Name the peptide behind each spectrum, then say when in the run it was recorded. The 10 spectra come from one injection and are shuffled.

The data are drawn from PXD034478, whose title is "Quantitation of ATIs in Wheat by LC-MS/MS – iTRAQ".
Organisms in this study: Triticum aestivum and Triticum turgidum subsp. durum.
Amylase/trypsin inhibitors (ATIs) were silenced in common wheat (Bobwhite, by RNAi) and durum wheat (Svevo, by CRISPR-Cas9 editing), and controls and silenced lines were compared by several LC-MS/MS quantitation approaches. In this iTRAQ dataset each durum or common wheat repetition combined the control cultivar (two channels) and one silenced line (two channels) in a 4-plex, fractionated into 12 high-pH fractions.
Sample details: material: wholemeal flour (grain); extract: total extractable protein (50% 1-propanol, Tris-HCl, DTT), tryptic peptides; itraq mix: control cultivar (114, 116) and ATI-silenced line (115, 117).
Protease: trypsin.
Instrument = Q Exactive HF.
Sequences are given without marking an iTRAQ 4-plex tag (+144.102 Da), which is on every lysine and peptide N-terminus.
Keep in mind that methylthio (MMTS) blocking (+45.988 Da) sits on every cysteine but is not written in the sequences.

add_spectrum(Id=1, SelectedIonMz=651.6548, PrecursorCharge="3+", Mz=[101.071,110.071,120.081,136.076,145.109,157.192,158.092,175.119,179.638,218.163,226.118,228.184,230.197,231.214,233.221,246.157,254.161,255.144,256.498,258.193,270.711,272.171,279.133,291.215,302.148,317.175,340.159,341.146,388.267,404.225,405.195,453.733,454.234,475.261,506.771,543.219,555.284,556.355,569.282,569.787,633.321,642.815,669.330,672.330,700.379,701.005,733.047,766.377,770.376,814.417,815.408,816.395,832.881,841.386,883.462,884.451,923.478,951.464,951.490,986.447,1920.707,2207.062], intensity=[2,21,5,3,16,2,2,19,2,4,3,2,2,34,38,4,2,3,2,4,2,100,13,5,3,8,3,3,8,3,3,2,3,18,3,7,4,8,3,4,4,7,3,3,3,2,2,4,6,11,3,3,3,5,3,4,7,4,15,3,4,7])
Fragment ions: 101.07 Imm-Q; 110.07 Imm-H; 120.08 Imm-F; 145.11 cleaved tag; 158.09 y1-NH3; 175.12 y1; 218.16 a1; 226.12 int(PQ); 246.16 b1; 254.16 y2-H2O; 255.14 y2-NH3; 272.17 y2; 302.15 int(FGP); 340.16 int(PQN); 341.15 int(PAGD); 404.23 b3; 475.26 b4; 569.28 b9(2+); 642.82 b10(2+); 669.33 y7; 700.38 b6; 814.42 b7; 816.40 y8; 832.88 b15-NH3(2+); 841.39 b15(2+); 923.48 a8; 951.46 b8
Shortlist:
* TTGAPQNHWFGPAGDPR: near certain, 99%
Elution time: 27.2 minutes

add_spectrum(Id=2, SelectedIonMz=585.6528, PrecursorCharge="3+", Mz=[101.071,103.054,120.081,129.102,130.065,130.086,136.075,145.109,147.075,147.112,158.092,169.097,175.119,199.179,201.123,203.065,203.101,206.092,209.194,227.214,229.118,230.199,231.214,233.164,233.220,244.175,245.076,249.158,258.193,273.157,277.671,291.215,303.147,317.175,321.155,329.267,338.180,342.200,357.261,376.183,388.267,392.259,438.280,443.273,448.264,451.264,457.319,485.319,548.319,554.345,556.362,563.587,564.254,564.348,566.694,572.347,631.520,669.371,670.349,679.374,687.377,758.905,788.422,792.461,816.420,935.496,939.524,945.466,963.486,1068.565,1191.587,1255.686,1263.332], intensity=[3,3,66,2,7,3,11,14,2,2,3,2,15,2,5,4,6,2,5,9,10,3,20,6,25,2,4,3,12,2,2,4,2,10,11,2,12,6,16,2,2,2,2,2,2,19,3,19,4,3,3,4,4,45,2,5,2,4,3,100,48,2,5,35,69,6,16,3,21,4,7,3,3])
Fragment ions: 101.07 Imm-Q; 120.08 Imm-F; 136.08 Imm-Y; 145.11 cleaved tag; 158.09 y1-NH3; 175.12 y1; 201.12 int(ID-CO); 203.07 int(SD); 229.12 int(ID); 230.20 a1; 245.08 int(DE); 258.19 b1; 321.16 y2-NH3; 329.27 a2; 338.18 y2; 342.20 int(IDL); 357.26 b2; 376.18 int(FID); 451.26 y3; 457.32 a3; 485.32 b3; 554.35 b4-H2O; 564.35 y4; 572.35 b4; 669.37 b5-H2O; 670.35 b5-NH3; 679.37 y5; 687.38 b5; 788.42 a6; 792.46 y6; 816.42 b6; 935.50 a7; 939.52 y7; 945.47 b7-H2O; 963.49 b7; 1068.57 y8; 1191.59 b9
Shortlist:
* LVQSDEFIDLIYR: near certain, 99%
Elution time: 73.2 minutes

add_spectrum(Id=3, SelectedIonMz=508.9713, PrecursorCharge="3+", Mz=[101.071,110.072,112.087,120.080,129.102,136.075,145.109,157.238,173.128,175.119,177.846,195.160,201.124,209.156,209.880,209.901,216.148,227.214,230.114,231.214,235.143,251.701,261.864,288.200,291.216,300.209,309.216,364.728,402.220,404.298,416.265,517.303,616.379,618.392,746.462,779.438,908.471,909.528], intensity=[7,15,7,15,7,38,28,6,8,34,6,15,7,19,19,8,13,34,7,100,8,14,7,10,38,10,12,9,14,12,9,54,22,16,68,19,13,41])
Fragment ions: 101.07 Imm-Q; 112.09 Imm-R-NH3; 136.08 Imm-Y; 145.11 cleaved tag; 173.13 int(IS-CO); 175.12 y1; 201.12 int(IS); 209.16 b1(2+); 230.11 int(TQ); 288.20 y2; 300.21 b3-H2O(2+); 309.22 b3(2+); 364.73 b4-H2O(2+); 416.27 y3; 517.30 y4; 616.38 y5; 746.46 b4; 779.44 y6; 908.47 y7; 909.53 b5
Shortlist:
* KISEYVTQLR: near certain, 99%
Elution time: 31.6 minutes

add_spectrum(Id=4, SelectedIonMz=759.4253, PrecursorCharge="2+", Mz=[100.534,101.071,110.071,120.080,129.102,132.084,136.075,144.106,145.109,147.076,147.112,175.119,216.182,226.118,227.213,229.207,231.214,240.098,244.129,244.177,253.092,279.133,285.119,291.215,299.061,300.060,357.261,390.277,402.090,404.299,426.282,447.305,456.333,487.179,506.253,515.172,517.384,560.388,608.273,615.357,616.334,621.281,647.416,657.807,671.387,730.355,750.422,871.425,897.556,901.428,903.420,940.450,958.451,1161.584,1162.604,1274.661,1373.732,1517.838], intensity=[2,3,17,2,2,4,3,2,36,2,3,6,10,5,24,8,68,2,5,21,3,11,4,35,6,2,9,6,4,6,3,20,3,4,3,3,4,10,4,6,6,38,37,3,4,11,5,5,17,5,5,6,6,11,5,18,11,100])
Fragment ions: 110.07 Imm-H; 145.11 cleaved tag; 216.18 a1; 244.18 b1; 253.09 int(DH); 291.22 y1; 357.26 b2; 390.28 y2; 402.09 int(CDH); 447.31 y3; 506.25 b3; 515.17 int(ICDH); 560.39 y4; 621.28 b4; 647.42 y5; 750.42 prec-H2O(2+); 871.43 b6; 897.56 y7; 940.45 b7-H2O; 958.45 b7; 1161.58 y9; 1274.66 y10; 1517.84 prec
Shortlist:
* VICDHLSLGVK: near certain, 99%
Elution time: 46.6 minutes

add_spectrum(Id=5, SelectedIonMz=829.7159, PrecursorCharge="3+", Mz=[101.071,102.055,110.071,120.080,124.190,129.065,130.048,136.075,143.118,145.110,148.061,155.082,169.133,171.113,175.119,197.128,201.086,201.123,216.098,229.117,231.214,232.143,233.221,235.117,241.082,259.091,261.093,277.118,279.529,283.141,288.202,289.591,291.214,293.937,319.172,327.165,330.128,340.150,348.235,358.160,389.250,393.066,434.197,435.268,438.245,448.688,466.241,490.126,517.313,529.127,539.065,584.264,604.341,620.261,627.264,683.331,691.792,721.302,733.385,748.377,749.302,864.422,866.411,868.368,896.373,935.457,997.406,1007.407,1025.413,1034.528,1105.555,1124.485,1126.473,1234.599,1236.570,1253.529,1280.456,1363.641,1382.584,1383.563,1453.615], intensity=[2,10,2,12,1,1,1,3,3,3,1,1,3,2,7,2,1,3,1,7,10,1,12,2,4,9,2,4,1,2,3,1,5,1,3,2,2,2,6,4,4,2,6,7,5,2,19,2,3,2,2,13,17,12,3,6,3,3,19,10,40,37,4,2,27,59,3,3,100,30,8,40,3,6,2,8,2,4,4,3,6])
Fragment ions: 101.07 Imm-Q; 102.06 Imm-E; 120.08 Imm-F; 143.12 int(AV-CO); 145.11 cleaved tag; 171.11 int(AV); 175.12 y1; 201.09 int(EA); 201.12 int(EV-CO); 216.10 int(SQ); 229.12 int(EV); 232.14 b1; 241.08 int(EE-H2O); 259.09 int(EE); 277.12 int(EF); 288.20 y2; 319.17 b2; 330.13 int(EEA); 340.15 int(EVE-H2O); 358.16 int(EVE); 389.25 y3; 434.20 b3; 517.31 y4; 604.34 y5; 620.26 b5; 733.39 y6; 749.30 b6; 864.42 y7; 896.37 b7; 935.46 y8; 1007.41 b8-H2O; 1025.41 b8; 1034.53 y9; 1105.56 y10; 1124.49 b9; 1234.60 y11; 1253.53 b10; 1363.64 y12; 1382.58 b11; 1453.62 b12
Shortlist:
* SSDGEEFEVEEAVAMESQTIR: near certain, 99%
Elution time: 66.0 minutes

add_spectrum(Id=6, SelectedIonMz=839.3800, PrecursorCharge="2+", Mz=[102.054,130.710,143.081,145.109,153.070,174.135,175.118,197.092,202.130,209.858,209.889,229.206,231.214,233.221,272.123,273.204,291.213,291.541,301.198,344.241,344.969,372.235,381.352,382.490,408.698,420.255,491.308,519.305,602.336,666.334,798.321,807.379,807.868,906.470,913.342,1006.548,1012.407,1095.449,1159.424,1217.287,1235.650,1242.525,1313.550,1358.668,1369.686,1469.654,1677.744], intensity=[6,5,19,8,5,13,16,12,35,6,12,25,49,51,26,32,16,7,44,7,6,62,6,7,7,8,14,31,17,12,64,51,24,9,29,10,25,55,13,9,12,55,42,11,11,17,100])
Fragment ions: 145.11 cleaved tag; 174.14 a1; 175.12 y1; 202.13 b1; 273.20 a2; 301.20 b2; 344.24 a3; 372.24 b3; 491.31 a4; 519.31 b4; 602.34 b5-CH4SO; 666.33 b5; 798.32 y7; 807.38 prec-CH4SO(2+); 913.34 y8; 1012.41 y9; 1095.45 y10-CH4SO; 1242.53 y11-CH4SO; 1313.55 b11-H2O; 1677.74 prec
Shortlist:
* GVAFM(ox)VDNCSTTAR: near certain, 99%
Elution time: 38.3 minutes

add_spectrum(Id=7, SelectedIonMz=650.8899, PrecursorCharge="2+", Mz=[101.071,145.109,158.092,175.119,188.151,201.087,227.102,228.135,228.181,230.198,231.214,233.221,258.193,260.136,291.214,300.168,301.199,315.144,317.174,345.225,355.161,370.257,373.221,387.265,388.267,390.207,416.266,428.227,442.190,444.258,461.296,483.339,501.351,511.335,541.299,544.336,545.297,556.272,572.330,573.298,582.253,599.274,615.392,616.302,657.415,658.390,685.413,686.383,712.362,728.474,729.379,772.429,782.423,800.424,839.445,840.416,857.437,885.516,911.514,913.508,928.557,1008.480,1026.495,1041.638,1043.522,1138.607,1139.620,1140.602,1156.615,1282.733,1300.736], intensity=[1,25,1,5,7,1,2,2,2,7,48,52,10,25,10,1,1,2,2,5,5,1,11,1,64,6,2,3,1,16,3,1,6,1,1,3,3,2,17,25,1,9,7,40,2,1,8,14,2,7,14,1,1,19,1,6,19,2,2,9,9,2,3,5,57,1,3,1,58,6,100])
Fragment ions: 145.11 cleaved tag; 260.14 b1; 291.21 y1; 345.23 a2; 370.26 y2-H2O; 373.22 b2; 388.27 y2; 444.26 b3; 483.34 y3-H2O; 501.35 y3; 573.30 b4; 615.39 y4; 658.39 a5; 686.38 b5; 728.47 y5; 772.43 a6; 800.42 b6; 885.52 a7; 913.51 b7; 928.56 y7; 1041.64 y8
Shortlist:
* DIAELNLPK: near certain, 99%
Looks chimeric with: LWQIPEQSR, 2+, precursor 650.86. Ions: 175.12 y1; 390.21 y3; 572.33 b3; 616.30 y5; 685.41 b4; 911.51 b6; 1043.52 y8
Elution time: 40.4 minutes

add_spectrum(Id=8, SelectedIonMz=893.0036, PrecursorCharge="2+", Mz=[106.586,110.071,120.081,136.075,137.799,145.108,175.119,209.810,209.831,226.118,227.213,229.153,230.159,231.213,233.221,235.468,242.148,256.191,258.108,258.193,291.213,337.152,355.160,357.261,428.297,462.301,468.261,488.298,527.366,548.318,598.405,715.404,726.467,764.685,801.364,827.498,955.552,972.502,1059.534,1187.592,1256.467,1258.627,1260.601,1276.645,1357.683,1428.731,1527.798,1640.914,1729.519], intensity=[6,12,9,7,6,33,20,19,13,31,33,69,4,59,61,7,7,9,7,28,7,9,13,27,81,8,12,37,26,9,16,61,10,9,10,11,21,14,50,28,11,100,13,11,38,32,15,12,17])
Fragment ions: 145.11 cleaved tag; 175.12 y1; 242.15 int(AVA); 258.11 int(AAD); 258.19 b1; 357.26 b2; 428.30 b3; 527.37 b4; 598.41 b5; 715.40 y7; 726.47 b6; 955.55 b9; 972.50 y10; 1059.53 y11; 1187.59 y12; 1258.63 y13; 1357.68 y14; 1428.73 y15; 1527.80 y16
Shortlist:
* LVAVAQSAADAAGEVLR: near certain, 99%
Elution time: 71.6 minutes

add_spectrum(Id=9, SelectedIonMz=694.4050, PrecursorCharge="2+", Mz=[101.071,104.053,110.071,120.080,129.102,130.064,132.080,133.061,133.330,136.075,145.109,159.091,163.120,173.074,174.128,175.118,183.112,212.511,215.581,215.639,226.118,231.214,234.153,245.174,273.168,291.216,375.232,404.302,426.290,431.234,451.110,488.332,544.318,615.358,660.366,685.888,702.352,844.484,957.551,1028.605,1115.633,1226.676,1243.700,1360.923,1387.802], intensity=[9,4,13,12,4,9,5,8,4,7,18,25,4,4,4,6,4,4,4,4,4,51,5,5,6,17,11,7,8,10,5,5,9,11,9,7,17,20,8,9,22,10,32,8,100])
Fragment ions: 101.07 Imm-Q; 145.11 cleaved tag; 175.12 y1; 245.17 a1; 273.17 b1; 375.23 y3; 431.23 b3; 544.32 b4; 615.36 b5; 660.37 y6; 685.89 prec-NH3(2+); 844.48 y8; 1028.61 y10; 1115.63 y11; 1387.80 prec
Shortlist:
* QSALALLGDISR: near certain, 99%
Elution time: 59.7 minutes

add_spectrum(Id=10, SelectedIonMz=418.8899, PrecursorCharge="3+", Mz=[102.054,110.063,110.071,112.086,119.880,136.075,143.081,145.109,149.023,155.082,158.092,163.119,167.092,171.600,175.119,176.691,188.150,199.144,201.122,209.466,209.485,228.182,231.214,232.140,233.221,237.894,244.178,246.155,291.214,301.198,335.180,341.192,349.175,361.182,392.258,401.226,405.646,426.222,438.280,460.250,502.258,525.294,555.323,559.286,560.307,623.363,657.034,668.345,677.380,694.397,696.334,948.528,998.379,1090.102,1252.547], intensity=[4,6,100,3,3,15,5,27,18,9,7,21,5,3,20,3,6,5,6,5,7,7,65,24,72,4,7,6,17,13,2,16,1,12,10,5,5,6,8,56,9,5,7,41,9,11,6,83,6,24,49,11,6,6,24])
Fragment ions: 102.05 Imm-E; 110.07 Imm-H; 112.09 Imm-R-NH3; 145.11 cleaved tag; 158.09 y1-NH3; 175.12 y1; 232.14 y2; 244.18 b1; 361.18 y3; 460.25 y4; 502.26 b3; 559.29 b4; 668.35 a5; 696.33 b5
Shortlist:
* VEEGHVVEGR: near certain, 99%
Elution time: 15.3 minutes